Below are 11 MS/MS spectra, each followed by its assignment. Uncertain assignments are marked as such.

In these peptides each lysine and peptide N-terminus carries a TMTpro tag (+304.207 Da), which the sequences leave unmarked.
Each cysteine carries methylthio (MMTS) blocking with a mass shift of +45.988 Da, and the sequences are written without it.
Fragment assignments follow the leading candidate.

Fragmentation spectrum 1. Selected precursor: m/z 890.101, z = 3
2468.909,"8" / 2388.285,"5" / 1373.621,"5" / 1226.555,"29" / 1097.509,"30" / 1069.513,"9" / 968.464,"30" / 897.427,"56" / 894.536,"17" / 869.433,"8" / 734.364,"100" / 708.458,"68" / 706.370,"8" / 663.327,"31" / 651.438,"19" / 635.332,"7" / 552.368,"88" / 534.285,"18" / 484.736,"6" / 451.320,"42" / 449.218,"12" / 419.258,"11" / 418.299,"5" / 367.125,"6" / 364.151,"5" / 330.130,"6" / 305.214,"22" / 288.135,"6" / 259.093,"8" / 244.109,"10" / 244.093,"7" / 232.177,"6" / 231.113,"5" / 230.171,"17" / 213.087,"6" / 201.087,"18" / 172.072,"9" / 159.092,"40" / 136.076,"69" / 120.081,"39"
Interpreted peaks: y1 451.320, y2 552.368, y3 651.438, y4 708.458, y5 894.536, b1 419.258, b2 534.285, b3 663.327, b4 734.364, b5 897.427, b6 968.464, b7 1097.509, b8 1226.555, b9 1373.621, a3 635.332, a4 706.370, a5 869.433, a7 1069.513, internal GN 172.072, internal EA 201.087, internal NE 244.093, internal WG 244.109, internal EE 259.093, internal TW 288.135, internal AEE 330.130, internal EAY 364.151, imm F 120.081, imm Y 136.076, imm W 159.092, whole tag 305.214
Ranking:
#1 NDEAYAEEFGNETWGVTK (0.99)

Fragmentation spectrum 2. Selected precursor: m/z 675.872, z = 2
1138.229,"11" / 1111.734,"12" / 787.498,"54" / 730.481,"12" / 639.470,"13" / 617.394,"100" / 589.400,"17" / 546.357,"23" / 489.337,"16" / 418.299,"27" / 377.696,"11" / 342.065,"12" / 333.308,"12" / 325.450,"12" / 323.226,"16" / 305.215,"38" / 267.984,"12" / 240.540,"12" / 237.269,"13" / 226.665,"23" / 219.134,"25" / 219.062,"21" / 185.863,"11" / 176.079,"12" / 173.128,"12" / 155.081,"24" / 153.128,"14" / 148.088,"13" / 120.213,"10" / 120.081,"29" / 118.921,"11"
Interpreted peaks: y2 219.134, b1 418.299, b2 489.337, b3 546.357, b4 617.394, b5 730.481, b6 787.498, a4 589.400, internal GP 155.081, whole tag 305.215
Ranking:
#1 IAGAIGPCVSL (0.99)

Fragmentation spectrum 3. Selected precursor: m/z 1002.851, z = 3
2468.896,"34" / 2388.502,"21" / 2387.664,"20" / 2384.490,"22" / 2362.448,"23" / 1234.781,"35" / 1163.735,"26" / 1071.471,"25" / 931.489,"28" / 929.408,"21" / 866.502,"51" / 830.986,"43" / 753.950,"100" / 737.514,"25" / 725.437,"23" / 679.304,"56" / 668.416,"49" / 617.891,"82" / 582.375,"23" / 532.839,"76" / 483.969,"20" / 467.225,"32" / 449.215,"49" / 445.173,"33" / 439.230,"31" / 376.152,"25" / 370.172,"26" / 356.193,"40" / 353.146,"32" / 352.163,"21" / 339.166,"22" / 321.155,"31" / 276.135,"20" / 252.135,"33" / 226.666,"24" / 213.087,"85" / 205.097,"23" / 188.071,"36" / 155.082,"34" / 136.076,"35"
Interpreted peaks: y1 205.097, y2 276.135, b1 737.514, b4²⁺ 532.839, b5 1163.735, b5²⁺ 582.375, b6 1234.781, b6²⁺ 617.891, b7²⁺ 668.416, b9²⁺ 725.437, b10²⁺ 753.950, b12²⁺ 830.986, b13²⁺ 866.502, internal GP 155.082, internal PD 213.087, internal PPG 252.135, internal PPGS 339.166, internal PGSQ 370.172, internal PDY 376.152, internal PPGSQ 467.225, imm Y 136.076
Ranking:
#1 KQAQVATGGGPGAPPGSQPDYSAAW (0.90)

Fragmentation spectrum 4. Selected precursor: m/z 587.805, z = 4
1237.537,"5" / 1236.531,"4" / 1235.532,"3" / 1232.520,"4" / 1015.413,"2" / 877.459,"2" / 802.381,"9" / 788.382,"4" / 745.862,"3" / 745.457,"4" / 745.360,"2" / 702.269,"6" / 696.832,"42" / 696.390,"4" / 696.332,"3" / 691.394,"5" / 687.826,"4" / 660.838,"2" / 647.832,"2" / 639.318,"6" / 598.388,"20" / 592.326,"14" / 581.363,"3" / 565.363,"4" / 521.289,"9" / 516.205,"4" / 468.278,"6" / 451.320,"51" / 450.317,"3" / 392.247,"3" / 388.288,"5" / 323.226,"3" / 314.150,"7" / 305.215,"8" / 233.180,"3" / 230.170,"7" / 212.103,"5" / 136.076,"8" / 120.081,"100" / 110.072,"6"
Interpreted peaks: y1 451.320, y2 598.388, y3 745.457, b1 392.247, b2 521.289, b3 592.326, b4 691.394, b6 877.459, b9²⁺ 639.318, b10²⁺ 696.832, b11²⁺ 745.360, b12²⁺ 802.381, y2-NH3 581.363, b10-H2O²⁺ 687.826, internal PN 212.103, internal DRED 516.205, imm F 120.081, whole tag 305.215, b11²⁺ M+1 745.862
Ranking:
#1 SEAVADREDDPNFFK (0.99)

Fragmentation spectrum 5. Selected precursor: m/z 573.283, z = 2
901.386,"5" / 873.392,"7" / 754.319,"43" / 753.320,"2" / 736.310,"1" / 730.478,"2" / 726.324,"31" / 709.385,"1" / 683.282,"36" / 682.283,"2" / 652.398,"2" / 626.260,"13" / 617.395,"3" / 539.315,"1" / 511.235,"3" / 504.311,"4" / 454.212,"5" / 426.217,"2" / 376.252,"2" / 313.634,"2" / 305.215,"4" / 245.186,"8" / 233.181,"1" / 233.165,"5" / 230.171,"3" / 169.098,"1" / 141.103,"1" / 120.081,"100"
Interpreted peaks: y2 245.186, b1 454.212, b2 511.235, b3 626.260, b4 683.282, b5 754.319, b6 901.386, b5-H2O 736.310, a1 426.217, a5 726.324, a6 873.392, imm F 120.081, whole tag 305.215
Ranking:
#1 CGDGAFLL (0.99)

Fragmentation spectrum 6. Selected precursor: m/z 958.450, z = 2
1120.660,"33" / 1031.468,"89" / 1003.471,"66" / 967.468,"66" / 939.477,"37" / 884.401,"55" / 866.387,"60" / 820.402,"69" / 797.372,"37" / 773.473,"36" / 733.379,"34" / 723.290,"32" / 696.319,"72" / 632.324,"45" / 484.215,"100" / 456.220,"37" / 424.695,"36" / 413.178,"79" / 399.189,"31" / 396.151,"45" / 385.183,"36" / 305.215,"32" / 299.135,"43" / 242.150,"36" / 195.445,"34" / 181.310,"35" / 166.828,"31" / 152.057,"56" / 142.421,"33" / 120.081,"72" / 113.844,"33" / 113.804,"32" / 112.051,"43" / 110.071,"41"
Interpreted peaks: b3 696.319, b4 797.372, b5 884.401, b6 1031.468, b3-CH4SO 632.324, b5-CH4SO 820.402, b5-H2O 866.387, b6-CH4SO 967.468, a6 1003.471, internal AIG 242.150, internal PSGG 299.135, internal PSGGN 413.178, internal PSGGNA 484.215, imm F 120.081, whole tag 305.215
Ranking:
#1 M[Oxidation]EDTSFPSGGNAIGVN (0.75)

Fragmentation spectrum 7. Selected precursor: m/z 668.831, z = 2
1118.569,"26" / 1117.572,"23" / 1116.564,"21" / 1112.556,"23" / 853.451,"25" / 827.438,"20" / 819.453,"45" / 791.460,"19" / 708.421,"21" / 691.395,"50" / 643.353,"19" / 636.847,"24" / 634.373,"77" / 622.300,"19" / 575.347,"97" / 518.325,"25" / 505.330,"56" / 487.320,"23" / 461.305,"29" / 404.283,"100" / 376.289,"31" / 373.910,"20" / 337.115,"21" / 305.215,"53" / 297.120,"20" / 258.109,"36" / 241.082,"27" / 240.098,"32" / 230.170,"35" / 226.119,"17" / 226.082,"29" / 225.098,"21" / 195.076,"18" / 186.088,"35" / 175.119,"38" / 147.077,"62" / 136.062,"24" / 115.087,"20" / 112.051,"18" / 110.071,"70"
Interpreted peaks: y1 147.077, b1 404.283, b2 505.330, b3 634.373, b4 691.395, b5 819.453, y2-H2O 258.109, b2-H2O 487.320, a1 376.289, a5 791.460, whole tag 305.215
Ranking:
#1 VTEGQQNEQ (0.99)

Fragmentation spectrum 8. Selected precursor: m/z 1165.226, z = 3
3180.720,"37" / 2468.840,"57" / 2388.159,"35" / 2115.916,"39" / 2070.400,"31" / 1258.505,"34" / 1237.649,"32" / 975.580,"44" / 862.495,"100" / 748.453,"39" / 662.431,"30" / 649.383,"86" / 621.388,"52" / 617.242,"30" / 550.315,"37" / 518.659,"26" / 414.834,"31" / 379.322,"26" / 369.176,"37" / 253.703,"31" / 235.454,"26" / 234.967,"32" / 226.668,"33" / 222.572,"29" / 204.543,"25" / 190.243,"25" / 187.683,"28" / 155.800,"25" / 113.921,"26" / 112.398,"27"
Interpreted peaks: b3 550.315, b4 649.383, b5 748.453, b6 862.495, b7 975.580, a4 621.388, internal PAAE 369.176
Ranking:
#1 STGVVNIPAAECLDEYEDDEAGQKER selected as M+1 (0.55)

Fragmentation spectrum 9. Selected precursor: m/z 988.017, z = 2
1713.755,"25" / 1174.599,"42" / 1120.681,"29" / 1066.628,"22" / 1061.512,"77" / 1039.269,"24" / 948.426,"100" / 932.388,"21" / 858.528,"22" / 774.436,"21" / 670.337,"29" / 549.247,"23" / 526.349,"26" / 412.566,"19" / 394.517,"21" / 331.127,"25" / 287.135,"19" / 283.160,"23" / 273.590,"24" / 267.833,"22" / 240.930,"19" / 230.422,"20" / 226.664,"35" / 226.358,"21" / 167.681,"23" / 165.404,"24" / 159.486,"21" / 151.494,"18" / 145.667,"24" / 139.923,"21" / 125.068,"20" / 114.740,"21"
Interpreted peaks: b3 670.337, b5 948.426, b6 1061.512, b7 1174.599
Ranking:
#1 SYDYDLIIIGGGSGGLA (0.80)

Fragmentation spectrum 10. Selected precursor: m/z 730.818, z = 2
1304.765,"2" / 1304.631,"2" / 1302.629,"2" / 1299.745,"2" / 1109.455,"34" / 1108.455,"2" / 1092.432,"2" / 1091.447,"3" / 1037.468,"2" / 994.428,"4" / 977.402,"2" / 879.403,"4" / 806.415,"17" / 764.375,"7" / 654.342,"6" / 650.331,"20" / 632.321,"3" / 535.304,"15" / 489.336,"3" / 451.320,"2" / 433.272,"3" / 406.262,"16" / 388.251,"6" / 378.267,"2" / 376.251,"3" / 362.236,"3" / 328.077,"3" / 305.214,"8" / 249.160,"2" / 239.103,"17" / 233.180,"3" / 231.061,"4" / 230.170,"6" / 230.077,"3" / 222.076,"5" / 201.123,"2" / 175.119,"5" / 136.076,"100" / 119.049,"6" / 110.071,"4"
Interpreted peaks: y2 239.103, b1 406.262, b2 535.304, b3 650.331, b4 764.375, b5 879.403, b6 994.428, b7 1109.455, b3-H2O 632.321, b6-NH3 977.402, b7-H2O 1091.447, b7-NH3 1092.432, a1 378.267, internal DN 230.077, internal DD 231.061, imm Y 136.076, whole tag 305.214
Ranking:
#1 TEDNDDDLYG (0.99)

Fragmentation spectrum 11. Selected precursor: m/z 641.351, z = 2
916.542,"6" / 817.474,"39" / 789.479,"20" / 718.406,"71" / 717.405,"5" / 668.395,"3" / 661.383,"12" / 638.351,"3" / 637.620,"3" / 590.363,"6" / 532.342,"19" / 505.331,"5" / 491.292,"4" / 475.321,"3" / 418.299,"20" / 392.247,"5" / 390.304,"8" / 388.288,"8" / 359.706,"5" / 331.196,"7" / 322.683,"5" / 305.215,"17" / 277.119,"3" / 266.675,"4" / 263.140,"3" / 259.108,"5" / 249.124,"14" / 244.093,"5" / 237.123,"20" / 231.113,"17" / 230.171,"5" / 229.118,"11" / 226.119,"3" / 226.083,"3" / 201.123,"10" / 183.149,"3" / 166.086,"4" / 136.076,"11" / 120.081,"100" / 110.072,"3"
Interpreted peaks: y2 237.123, b1 418.299, b2 532.342, b3 661.383, b4 718.406, b5 817.474, b6 916.542, a1 390.304, a5 789.479, internal VE-CO 201.123, internal NE-H2O 226.083, internal VE 229.118, internal NE 244.093, internal EF-CO 249.124, internal EF-H2O 259.108, internal EF 277.119, imm F 120.081, whole tag 305.215
Ranking:
#1 LNEGVVEFA (0.99)

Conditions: The sample was sourced from Homo sapiens. The sample: strain: LNCaP; material: nuclear lysate. Digest: trypsin. Instrument: Orbitrap Exploris 480 (fragmentation by HCD).